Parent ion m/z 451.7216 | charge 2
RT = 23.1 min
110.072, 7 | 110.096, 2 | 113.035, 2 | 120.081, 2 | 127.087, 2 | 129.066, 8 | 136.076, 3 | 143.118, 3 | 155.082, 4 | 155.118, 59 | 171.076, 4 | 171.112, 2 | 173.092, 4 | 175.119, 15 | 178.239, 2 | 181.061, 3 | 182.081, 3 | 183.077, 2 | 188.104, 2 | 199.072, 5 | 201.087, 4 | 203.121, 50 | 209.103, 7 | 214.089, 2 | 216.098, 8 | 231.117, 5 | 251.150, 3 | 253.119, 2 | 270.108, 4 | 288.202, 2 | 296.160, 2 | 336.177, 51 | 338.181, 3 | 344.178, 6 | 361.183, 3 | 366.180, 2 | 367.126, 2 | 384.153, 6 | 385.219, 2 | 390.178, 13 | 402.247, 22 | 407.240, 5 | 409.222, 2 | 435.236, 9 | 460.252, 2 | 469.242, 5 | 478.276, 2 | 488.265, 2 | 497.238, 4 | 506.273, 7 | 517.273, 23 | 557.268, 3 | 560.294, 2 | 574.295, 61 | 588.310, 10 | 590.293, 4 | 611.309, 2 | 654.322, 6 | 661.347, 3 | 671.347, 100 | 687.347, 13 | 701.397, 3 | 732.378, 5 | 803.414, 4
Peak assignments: y1 at 182.081, y2 at 253.119, y3 at 390.178, y5 at 590.293, y6 at 687.347, y6^2 at 344.178, b2 at 216.098, b7^2 at 361.183, b2-NH3 at 199.072, a2 at 188.104, H immonium at 110.072, Y immonium at 136.076
Peptide matches: {"TNPSIHAY": "65%", "other": "35%"}

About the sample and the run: The sample was prepared from Moorella thermoacetica ATCC 39073. Recorded for this sample: strain: ATCC 39073. Protein digestion was performed with trypsin. Tandem mass spectra were obtained on Orbitrap Fusion Lumos by means of HCD fragmentation.